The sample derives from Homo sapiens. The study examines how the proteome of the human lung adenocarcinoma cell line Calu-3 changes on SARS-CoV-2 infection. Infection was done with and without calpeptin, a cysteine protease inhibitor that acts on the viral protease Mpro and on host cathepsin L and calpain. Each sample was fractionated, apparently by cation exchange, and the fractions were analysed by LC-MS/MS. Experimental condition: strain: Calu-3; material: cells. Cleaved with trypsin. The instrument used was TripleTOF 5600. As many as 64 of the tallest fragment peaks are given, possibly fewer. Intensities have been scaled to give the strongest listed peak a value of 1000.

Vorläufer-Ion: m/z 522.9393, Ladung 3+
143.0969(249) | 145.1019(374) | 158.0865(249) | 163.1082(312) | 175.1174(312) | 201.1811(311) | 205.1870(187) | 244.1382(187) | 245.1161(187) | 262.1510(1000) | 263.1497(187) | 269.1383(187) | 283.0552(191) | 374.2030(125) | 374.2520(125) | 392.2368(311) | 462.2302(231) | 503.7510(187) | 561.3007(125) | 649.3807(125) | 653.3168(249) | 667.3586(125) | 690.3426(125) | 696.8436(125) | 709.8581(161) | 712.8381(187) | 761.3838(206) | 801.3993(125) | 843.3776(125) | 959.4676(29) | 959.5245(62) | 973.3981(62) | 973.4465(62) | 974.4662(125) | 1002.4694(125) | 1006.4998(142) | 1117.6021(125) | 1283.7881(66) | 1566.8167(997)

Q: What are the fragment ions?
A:
175.12 y1
244.14 y2-H2O
262.15 y2
462.23 y4
503.75 b6++
561.30 y5
690.34 y6
696.84 b10++
761.38 y7
1006.50 b6

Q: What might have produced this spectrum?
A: (+304.21)-SEERAEVAESR - 99%

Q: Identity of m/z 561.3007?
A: Ion: y5. m/z: 561.3007. Corresponds to the last 5 residues (VAESR), charge 1+.

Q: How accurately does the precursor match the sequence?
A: We calculate m/z 522.9390, so the error is +0.5 ppm.

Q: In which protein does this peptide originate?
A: Isoform 2 of Tropomyosin beta chain (TPM2, P07951-2), residues 179 to 189 (shared; other genes: 1).